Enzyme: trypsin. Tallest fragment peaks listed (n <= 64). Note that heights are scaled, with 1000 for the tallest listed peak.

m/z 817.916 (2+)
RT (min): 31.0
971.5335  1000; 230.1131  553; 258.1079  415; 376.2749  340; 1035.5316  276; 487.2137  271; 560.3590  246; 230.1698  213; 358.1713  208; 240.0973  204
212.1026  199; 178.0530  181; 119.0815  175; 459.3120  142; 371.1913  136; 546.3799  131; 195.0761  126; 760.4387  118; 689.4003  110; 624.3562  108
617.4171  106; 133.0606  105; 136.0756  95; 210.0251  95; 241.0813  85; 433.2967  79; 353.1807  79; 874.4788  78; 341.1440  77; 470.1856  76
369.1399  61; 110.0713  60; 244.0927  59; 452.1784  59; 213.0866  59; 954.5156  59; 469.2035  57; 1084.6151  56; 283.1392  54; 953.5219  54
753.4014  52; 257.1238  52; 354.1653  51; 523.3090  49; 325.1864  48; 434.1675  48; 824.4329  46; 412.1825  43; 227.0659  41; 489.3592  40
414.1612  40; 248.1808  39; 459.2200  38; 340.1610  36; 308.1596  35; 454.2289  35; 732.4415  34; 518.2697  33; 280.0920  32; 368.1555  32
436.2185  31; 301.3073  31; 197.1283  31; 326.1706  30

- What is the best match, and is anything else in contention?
  TQQEIPNAETM(+15.99)K(+229.16) - 99%

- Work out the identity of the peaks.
  b2-H2O (212.1026), b2-NH3 (213.0866), b2 (230.1131), intact tag (230.1698), internal PNA (283.1392), internal IPN (325.1864), b3-H2O (340.1610), b3-NH3 (341.1440), internal QEI-H2O (353.1807), b3 (358.1713), internal QEI (371.1913), y1 (376.2749), internal PNAE (412.1825), internal EIPN (454.2289), a4 (459.2200), y2-CH4SO (459.3120), b4-H2O (469.2035), b4-NH3 (470.1856), b4 (487.2137), y7++ (518.2697), y2 (523.3090), y3-CH4SO (560.3590), y3 (624.3562), y4-CH4SO (689.4003), y4 (753.4014), y5-CH4SO (760.4387), y5 (824.4329), y6-CH4SO (874.4788), y7-CH4SO (971.5335), y7 (1035.5316), y8-CH4SO (1084.6151)